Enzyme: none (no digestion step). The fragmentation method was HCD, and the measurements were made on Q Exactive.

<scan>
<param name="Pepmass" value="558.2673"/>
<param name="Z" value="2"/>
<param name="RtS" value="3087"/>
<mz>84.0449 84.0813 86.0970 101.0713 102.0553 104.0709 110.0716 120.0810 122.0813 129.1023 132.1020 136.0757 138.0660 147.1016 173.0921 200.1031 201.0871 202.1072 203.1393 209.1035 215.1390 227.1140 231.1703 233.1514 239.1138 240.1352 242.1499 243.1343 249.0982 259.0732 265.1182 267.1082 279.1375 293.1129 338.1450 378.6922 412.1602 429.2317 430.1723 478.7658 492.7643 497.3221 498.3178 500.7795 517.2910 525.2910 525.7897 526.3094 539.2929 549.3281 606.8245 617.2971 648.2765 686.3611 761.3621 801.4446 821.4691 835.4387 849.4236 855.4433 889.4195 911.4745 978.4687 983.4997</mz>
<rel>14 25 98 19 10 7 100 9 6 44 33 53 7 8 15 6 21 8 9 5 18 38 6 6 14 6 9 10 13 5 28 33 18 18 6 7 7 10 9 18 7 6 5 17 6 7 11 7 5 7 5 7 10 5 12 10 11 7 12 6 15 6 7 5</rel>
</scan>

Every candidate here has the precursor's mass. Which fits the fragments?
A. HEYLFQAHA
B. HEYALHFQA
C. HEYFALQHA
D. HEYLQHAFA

Result: C, HEYFALQHA. Compare the matched b and y ions: 7 for A, 5 for B, 10 for C and 5 for D.

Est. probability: 0.99
Matched peaks:
227.1140,y2 +HA
539.2929,y5 +ALQ
686.3611,y6 +F
849.4236,y7 +Y
978.4687,y8 +E
267.1082,b2 +HE
430.1723,b3 +Y
648.2765,b5 +FA
761.3621,b6 +L
889.4195,b7 +Q
209.1035,y2-H2O
338.1450,y3-NH3
249.0982,b2-H2O
412.1602,b3-H2O
239.1138,a2
242.1499,int LQ
265.1182,int EY-CO
293.1129,int EY
84.0449,immonium E-H2O
86.0970,immonium L/I
101.0713,immonium Q
102.0553,immonium E
110.0716,immonium H
120.0810,immonium F
136.0757,immonium Y